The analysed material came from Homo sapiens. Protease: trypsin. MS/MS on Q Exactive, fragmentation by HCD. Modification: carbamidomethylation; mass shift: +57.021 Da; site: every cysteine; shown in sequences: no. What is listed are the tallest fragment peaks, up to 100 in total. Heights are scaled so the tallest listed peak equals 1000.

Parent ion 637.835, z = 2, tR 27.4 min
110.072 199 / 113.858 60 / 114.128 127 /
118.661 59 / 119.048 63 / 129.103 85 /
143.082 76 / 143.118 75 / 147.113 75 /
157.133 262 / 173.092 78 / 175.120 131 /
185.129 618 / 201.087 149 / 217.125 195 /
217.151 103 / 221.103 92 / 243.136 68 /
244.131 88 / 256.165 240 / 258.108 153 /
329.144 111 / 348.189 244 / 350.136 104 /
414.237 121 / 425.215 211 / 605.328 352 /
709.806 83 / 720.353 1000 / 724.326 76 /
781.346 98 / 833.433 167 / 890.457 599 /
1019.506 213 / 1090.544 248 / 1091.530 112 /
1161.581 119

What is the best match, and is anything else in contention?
{"IAAEGIN[Deamidated]GTVGGSK": "99%"}

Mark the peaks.
720.353 = y8 | 185.129 = b2 | 890.457 = y10 | 605.328 = y7 | 157.133 = a2 | 1090.544 = y12 | 348.189 = y4 | 256.165 = b3 | 1019.506 = y11 | 833.433 = y9 | 258.108 = internal-AEG | 201.087 = internal-AE | 1161.581 = y13 | 329.144 = internal-AAEG | 129.103 = y1-H2O | 173.092 = internal-AE-CO | 143.082 = internal-AA | 147.113 = y1

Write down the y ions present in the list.
y1, y4, y7, y8, y9, y10, y11, y12 and y13.